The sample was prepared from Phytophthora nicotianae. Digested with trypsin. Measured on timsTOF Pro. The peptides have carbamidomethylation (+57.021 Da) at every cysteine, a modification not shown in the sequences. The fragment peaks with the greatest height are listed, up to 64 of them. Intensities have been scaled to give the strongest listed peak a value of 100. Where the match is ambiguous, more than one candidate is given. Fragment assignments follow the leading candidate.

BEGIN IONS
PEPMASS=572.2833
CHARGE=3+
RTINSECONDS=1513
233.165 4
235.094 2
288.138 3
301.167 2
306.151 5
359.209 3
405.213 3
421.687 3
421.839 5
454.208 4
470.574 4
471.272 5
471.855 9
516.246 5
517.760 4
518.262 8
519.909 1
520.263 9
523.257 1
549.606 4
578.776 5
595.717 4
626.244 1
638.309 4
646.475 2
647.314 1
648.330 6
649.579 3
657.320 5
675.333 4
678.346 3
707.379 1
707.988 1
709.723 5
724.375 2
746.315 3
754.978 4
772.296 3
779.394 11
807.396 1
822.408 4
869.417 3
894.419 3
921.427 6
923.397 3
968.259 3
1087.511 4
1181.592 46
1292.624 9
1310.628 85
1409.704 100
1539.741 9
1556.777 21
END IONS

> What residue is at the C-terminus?
Arginine, i.e. R.

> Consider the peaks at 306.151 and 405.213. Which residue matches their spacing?
Difference 99.062, in line with valine (V) (residue mass 99.068).

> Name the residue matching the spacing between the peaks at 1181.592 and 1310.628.
The step is 129.036; glutamate (E) has residue mass 129.043 and matches it.

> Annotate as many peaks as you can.
288.138 → b3-H2O
306.151 → b3
405.213 → b4
470.574 → y12^3
516.246 → b5-H2O
517.760 → y9^2
523.257 → internal FVEF
578.776 → b10-H2O^2
647.314 → y11-NH3^2
678.346 → y6
807.396 → y7
822.408 → y14^2
921.427 → y8
1181.592 → y10
1292.624 → y11-H2O
1310.628 → y11
1409.704 → y12
1539.741 → y13-NH3
1556.777 → y13

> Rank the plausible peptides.
ASFVEFINEHAGTHR
ID confidence: secure, 99%